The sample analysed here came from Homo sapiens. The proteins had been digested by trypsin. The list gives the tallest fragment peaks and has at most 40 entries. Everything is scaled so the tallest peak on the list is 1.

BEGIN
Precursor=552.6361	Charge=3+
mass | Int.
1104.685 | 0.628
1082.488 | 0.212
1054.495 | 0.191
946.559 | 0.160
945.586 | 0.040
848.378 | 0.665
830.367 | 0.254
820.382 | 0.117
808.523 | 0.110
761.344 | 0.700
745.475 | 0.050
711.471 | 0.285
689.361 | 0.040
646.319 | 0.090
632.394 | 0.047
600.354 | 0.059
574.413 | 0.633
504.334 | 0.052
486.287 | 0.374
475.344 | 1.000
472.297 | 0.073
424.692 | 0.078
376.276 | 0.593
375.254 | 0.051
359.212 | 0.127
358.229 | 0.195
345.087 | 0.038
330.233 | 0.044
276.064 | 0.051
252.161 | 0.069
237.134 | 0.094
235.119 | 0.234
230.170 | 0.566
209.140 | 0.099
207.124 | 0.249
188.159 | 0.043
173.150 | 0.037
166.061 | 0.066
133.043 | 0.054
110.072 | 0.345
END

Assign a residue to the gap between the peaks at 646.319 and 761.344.
Here the gap is 115.025, a match for aspartate (D) with its residue mass of 115.027.

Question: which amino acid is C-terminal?
Lysine, symbol K.

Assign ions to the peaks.
mz,ion
376.28,y1 +K(+229.16)
475.34,y2 +V
574.41,y3 +V
711.47,y4 +H
808.52,y5 +P
358.23,b1 +(+229.16)-Q
486.29,b2 +Q
646.32,b3 +C(+57.02)
761.34,b4 +D
848.38,b5 +S
1082.49,b7 +PH
830.37,b5-H2O
330.23,a1
820.38,a5
1054.50,a7
207.12,int(PH-CO)
209.14,int(HV-CO)
235.12,int(PH)
237.13,int(HV)
276.06,int(C(+57.02)D)
110.07,imm. H
133.04,imm. C(cam)
230.17,tag ion

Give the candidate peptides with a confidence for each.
{"(+229.16)-QQC(+57.02)DSPHVVK(+229.16)": "firm"}

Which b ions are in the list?
b1, b2, b3, b4, b5 and b7.

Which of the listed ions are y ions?
y1, y2, y3, y4 and y5.

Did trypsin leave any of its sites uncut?
No, none.